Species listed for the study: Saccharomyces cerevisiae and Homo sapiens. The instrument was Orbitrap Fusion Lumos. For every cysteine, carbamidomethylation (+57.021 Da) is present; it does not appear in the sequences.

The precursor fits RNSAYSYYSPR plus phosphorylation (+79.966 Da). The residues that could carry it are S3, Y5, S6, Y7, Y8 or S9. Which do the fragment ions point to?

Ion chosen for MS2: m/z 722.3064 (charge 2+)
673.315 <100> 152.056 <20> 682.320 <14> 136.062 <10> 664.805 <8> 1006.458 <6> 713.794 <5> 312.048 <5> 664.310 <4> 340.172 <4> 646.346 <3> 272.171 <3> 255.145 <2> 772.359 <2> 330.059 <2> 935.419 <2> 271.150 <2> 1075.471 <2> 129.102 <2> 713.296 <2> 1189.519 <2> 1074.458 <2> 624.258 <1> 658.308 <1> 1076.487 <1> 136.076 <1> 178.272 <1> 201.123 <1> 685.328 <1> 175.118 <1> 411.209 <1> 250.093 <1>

The site is S3, and the peptide is written RNS(ph)AYSYYSPR. The ion evidence from y_7 at 935.419 and y_8 at 1006.458 matches a modified S3 and not a modification on Y5. Fits S3, not S6: y_6 at 772.359, y_7 at 935.419 and y_8 at 1006.458. y_6 at 772.359, y_7 at 935.419 and y_8 at 1006.458 will fit S3 but will not fit Y7.

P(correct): 0.99
Fragment assignments:
- imm Y, 136.076
- y_1, 175.118
- y_2-NH3, 255.145
- b_2, 271.150
- y_2, 272.171
- b_3-H3PO4, 340.172
- b_4-H3PO4, 411.209
- precursor-H3PO4^2+, 673.315
- y_5, 685.328
- precursor-H2O^2+, 713.296
- precursor-NH3^2+, 713.794
- y_6, 772.359
- y_7, 935.419
- y_8, 1006.458
- b_9-H3PO4, 1074.458
- y_9-H3PO4, 1075.471
- y_9-H3PO4 iso1, 1076.487
- y_10-H3PO4, 1189.519